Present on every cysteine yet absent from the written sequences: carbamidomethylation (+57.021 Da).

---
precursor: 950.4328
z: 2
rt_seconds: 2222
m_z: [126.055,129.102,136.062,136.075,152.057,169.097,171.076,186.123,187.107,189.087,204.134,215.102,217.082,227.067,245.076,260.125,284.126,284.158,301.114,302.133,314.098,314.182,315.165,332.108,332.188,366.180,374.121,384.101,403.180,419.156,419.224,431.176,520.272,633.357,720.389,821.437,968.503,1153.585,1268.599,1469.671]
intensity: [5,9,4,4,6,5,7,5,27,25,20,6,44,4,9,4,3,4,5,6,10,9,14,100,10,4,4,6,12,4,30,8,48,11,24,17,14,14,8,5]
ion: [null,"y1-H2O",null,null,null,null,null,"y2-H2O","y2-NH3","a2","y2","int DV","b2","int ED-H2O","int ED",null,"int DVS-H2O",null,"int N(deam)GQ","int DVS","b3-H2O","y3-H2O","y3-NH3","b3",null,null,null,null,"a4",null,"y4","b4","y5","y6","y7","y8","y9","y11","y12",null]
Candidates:
1) SEDVSNN(deam)GQFTSITSQGK: near certain, 98%
Chemical formula: C77H122N22O34
Share of listed intensity explained: 87%
Source protein: Glucose/sorbosone dehydrogenase domain-containing protein (PROFUN_12337, A0A2P6N9E8)
Measured neutral mass: 1898.851 Da

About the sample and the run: Enzyme: trypsin. Tandem mass spectra were obtained on Q Exactive HF.